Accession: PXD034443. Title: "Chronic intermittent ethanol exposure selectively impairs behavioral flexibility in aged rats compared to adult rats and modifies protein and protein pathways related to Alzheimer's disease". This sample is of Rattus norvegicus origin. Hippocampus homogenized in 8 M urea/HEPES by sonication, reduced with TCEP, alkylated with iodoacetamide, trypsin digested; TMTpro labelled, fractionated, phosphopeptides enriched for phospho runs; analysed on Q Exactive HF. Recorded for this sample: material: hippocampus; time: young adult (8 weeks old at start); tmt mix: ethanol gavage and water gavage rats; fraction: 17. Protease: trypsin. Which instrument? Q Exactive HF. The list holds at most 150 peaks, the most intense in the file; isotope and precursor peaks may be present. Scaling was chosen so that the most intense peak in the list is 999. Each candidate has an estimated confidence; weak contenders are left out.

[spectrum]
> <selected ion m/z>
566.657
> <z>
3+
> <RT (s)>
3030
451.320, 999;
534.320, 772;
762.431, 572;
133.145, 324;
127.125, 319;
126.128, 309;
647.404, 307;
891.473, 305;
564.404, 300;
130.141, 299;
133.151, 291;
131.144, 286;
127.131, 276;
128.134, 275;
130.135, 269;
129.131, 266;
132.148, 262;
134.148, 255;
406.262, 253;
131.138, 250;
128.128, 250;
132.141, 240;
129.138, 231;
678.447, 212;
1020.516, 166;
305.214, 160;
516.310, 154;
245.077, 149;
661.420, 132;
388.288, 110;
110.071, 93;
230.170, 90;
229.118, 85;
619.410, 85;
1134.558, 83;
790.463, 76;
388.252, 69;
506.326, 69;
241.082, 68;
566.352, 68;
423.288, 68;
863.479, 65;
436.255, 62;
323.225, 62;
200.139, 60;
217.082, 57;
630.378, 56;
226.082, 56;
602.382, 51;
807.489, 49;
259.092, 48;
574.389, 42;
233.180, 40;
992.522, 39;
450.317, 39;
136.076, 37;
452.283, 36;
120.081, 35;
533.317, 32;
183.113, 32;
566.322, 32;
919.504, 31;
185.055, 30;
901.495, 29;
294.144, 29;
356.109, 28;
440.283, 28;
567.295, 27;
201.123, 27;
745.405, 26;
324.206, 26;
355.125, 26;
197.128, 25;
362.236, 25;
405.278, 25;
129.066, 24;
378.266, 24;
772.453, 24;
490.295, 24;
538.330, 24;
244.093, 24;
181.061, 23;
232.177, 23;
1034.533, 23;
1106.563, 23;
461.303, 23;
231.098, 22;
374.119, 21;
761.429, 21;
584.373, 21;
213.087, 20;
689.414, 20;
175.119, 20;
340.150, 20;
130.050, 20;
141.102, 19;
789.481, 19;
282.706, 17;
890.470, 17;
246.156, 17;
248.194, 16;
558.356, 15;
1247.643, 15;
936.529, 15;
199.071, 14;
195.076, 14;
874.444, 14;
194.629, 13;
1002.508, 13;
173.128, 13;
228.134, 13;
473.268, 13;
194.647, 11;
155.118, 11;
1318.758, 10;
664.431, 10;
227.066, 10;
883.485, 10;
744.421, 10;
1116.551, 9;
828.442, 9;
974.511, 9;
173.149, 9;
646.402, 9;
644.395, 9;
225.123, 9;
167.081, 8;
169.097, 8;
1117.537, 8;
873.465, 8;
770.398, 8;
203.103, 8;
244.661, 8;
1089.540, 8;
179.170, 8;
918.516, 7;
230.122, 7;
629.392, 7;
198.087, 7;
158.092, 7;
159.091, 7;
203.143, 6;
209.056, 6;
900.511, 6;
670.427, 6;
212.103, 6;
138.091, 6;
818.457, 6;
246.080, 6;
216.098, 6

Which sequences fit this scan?
[+304.2071]-TQLDEENLK[+304.2071]
Confidence: 99%

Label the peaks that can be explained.
y(1) = 451.320, y(2) = 564.404, y(2)(2+) = 282.706, y(3) = 678.447, y(4) = 807.489, y(5) = 936.529, b(1) = 406.262, b(2) = 534.320, b(3) = 647.404, b(4) = 762.431, b(5) = 891.473, b(6) = 1020.516, b(7) = 1134.558, b(8) = 1247.643, y(3)-NH3 = 661.420, y(4)-H2O = 789.481, y(4)-NH3 = 790.463, y(5)-H2O = 918.516, y(5)-NH3 = 919.504, y(6)-NH3 = 1034.533, b(2)-H2O = 516.310, b(3)-H2O = 629.392, b(3)-NH3 = 630.378, b(4)-H2O = 744.421, b(4)-NH3 = 745.405, b(5)-H2O = 873.465, b(5)-NH3 = 874.444, b(6)-H2O = 1002.508, b(7)-H2O = 1116.551, b(7)-NH3 = 1117.537, a(1) = 378.266, a(2) = 506.326, a(3) = 619.410, a(5) = 863.479, a(6) = 992.522, a(7) = 1106.563, int NL-CO = 200.139, int LD-CO = 201.123, int EN-CO = 216.098, int DE-CO = 217.082, int EN-H2O = 226.082, int DE-H2O = 227.066, int NL = 228.134, int LD = 229.118, int EE-CO = 231.098, int EE-H2O = 241.082, int EN = 244.093, int DE = 245.077, int EE = 259.092, int DEE-H2O = 356.109, int DEE = 374.119, cleaved tag = 305.214, reporter ion = 126.128, reporter ion = 127.125, reporter ion = 127.131, reporter ion = 128.128, reporter ion = 128.134, reporter ion = 129.131, reporter ion = 129.138, reporter ion = 130.135, reporter ion = 130.141, reporter ion = 131.138, reporter ion = 131.144, reporter ion = 132.141, reporter ion = 132.148, reporter ion = 133.145, reporter ion = 133.151, reporter ion = 134.148, int LD isotope = 230.122, int DE isotope = 246.080

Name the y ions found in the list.
y1, y2, y3, y4 and y5.

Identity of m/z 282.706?
The peak at m/z 282.706 is y(2)(2+): the last 2 residues (LK), charge 2+.

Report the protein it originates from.
Serine/threonine-protein kinase SIK3 (Sik3, M0RD40), residues 100 to 108.

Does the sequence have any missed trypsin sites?
Zero missed sites.